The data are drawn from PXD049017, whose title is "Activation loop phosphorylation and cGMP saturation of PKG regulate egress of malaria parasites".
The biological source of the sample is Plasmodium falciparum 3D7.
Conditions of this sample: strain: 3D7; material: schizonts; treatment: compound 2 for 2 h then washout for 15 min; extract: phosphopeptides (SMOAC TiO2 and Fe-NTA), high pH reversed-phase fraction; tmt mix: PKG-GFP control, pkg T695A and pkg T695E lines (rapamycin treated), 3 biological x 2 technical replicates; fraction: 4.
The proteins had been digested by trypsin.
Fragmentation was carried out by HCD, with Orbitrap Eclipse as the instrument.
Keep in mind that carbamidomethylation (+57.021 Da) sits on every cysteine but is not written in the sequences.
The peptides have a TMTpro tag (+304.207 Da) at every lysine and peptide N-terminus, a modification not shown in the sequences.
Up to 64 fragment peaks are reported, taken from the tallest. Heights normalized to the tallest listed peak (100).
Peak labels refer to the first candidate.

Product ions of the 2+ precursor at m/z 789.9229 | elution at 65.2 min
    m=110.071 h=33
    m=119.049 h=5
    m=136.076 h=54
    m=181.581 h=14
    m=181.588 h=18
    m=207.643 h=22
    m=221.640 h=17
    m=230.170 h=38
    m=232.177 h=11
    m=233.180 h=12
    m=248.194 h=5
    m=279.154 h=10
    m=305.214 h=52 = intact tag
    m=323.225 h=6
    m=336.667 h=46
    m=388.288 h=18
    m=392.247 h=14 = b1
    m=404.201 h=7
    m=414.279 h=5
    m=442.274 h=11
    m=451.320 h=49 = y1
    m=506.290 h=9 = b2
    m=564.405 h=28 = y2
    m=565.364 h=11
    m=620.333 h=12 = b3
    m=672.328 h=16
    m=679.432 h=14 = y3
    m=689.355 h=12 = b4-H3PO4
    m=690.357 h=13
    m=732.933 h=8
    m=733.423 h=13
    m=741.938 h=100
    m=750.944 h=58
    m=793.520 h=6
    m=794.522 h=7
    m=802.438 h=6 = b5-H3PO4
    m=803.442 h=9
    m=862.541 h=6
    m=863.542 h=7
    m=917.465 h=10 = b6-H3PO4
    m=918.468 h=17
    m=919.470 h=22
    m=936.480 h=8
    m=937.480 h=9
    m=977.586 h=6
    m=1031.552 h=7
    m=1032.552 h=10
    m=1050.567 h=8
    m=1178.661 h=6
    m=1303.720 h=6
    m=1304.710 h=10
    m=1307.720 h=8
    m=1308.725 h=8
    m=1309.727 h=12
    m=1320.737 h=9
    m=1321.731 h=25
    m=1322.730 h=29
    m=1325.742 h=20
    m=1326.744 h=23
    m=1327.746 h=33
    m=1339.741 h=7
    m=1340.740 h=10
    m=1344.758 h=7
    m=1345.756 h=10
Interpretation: SNNS[+79.9663]IDLK - 90%
Mods: phosphorylation on S4 | Molecular formula: C52[13C]14H114N13[15N]4O24P | Precursor mass error: +0.1 ppm | Intensity explained: 19% | Bonds covered: 6 of 7 | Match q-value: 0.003 | Protein: Regulator of chromosome condensation, putative (PF3D7_0711500, C0H4M6) | Species: Plasmodium falciparum | Observed mass: 1577.831 Da | Residues the ladder does not order: S4-I5